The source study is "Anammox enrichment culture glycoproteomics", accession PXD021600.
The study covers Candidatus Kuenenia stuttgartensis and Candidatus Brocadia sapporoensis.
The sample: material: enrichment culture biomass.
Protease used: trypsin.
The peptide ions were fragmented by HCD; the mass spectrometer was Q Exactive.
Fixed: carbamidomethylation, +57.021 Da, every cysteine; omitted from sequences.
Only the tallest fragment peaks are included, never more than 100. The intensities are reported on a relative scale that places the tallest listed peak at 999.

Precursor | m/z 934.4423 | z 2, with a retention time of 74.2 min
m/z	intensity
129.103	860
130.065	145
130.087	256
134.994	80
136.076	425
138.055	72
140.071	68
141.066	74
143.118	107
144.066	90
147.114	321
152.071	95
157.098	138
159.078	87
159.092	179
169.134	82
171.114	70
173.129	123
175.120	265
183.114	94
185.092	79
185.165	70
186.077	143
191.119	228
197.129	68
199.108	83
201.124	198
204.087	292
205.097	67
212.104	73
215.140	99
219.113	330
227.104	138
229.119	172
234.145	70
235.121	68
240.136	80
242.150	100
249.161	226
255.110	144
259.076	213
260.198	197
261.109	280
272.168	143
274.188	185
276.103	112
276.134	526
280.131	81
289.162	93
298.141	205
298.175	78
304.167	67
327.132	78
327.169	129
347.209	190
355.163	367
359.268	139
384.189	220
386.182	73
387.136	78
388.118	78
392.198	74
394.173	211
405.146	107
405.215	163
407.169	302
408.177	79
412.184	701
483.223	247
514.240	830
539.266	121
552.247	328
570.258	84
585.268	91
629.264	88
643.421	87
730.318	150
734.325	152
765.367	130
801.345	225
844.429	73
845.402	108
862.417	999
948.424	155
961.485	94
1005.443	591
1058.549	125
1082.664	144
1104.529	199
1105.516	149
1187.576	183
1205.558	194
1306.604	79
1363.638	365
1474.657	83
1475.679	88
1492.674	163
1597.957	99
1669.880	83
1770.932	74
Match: YIQM[Oxidation]EPEVPPEFNMK [0.99]
Matched intensity: 23% | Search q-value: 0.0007 | Protein: Strongly similar to cd1 nitrite reductase NirS (nirS, Q1Q4F5) | Protein's organism: Kuenenia stuttgartiensis | Measured neutral mass: 1866.870 Da
Matched peaks:
129.10 → y1-H2O
130.09 → y1-NH3
136.08 → Imm-Y
147.11 → y1
249.16 → a2
392.20 → y3
405.22 → b3
539.27 → y4
552.25 → b4
765.37 → y6
862.42 → y7
961.49 → y8
1187.58 → y10